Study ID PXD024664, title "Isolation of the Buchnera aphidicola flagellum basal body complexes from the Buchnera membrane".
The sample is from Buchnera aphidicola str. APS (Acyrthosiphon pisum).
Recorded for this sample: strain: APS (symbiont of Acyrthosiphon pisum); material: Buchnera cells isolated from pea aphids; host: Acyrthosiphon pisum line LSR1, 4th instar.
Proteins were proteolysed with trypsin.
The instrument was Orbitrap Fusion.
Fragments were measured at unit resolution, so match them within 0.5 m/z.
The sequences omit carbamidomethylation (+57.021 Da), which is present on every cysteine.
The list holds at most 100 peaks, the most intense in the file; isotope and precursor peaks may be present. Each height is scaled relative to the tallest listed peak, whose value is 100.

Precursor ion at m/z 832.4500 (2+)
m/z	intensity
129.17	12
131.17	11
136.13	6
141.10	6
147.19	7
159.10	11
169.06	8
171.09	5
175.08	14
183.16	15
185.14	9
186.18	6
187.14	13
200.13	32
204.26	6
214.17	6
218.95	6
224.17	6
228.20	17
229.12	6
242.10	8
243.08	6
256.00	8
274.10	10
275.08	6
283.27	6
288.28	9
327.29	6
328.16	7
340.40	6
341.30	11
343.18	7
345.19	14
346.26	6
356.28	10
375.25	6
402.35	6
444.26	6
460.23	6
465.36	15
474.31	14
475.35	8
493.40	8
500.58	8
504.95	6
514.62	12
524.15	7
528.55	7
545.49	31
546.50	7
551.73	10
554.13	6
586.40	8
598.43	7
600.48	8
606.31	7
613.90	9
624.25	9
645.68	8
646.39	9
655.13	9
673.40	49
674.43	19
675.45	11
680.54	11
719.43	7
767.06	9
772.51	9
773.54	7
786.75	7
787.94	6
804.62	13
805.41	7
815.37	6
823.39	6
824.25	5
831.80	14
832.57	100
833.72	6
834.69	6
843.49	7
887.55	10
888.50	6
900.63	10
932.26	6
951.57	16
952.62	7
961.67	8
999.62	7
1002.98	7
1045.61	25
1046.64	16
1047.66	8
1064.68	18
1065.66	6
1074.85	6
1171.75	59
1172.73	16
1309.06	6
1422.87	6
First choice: IQNHPIEIIGCTLR
ID confidence: secure, 99%
Calculated mass: 1662.8876 Da
Precursor error: -1.3 ppm
Bond coverage: 9 of 13
Protein match: Ketol-acid reductoisomerase (NADP(+)) (ilvC, P57655)
Measured neutral mass: 1662.885 Da
Order not fixed by the main ion series: I1-Q2, E7-I8, G10-T12
What each peak is: y1 at 175.08; a2 at 214.17; b2-H2O at 224.17; b2 at 242.10; y2 at 288.28; a3 at 328.16; b3 at 356.28; a4 at 465.36; b4 at 493.40; y5 at 606.31; y11(2+) at 655.13; y6 at 719.43; precursor-H2O(2+) at 823.39; y8 at 961.67; y9 at 1074.85; y10 at 1171.75; y10+i at 1172.73; y12 at 1422.87